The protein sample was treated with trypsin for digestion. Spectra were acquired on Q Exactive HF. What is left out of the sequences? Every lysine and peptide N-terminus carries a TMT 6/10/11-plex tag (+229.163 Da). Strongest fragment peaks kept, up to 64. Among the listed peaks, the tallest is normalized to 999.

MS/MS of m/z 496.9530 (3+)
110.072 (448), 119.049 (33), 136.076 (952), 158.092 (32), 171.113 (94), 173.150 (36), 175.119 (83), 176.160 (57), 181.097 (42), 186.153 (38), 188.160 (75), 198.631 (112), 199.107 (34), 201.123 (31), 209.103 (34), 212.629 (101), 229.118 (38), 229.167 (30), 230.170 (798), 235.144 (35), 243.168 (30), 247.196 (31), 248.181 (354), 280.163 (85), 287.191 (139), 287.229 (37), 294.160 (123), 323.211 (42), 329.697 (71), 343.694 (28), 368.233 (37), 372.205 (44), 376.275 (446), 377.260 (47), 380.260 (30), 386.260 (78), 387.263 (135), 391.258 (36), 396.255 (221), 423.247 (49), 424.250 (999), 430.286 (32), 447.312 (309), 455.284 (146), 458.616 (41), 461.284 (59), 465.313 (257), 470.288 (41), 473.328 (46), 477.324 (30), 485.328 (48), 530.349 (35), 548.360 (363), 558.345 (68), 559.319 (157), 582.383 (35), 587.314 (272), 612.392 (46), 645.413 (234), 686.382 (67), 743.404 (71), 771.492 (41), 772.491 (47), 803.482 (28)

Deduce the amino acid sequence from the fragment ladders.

Precursor m/z = 496.9530, charge = 3+, neutral mass = 1487.837 Da.

y ions, from the C-terminus, starting at water plus a proton (19.018):
y1 376.275: +357.257 = K(+229.16)
y2 447.312: +71.037 = A
y3 548.360: +101.048 = T
y4 645.413: +97.053 = P
y6 803.482: +158.069 = a gap that may be A + S, or G + T (this step gives no order)
From the last y ion to the whole peptide (MH+): 685.36 = a gap of unknown composition

The b series goes from the N-terminus, and its starting value is a proton (1.007):
b1 287.191: +286.184 = G with the terminal +229.16
b2 424.250: +137.059 = H
b3 587.314: +163.064 = Y
b4 686.382: +99.068 = V
b5 743.404: +57.022 = G

Given the precursor mass, the b ion at 743.404 and the y ion at 645.413 break bonds that are 101.03 apart: T

Spectrum assigned to GHYVGTPTAK (calc. 1487.850 Da).

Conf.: 99%
Fragment assignments: 110.07: Imm-H, 136.08: Imm-Y, 171.11: internal TP-CO, 181.10: internal TP-H2O, 199.11: internal TP, 212.63: b2(2+), 230.17: tag ion, 287.19: b1, 294.16: b3(2+), 323.21: y4(2+), 343.69: b4(2+), 372.21: b5(2+), 376.28: y1, 396.26: a2, 424.25: b2, 430.29: y2-NH3, 447.31: y2, 530.35: y3-H2O, 548.36: y3, 559.32: a3, 587.31: b3, 645.41: y4, 686.38: b4, 743.40: b5, 803.48: y6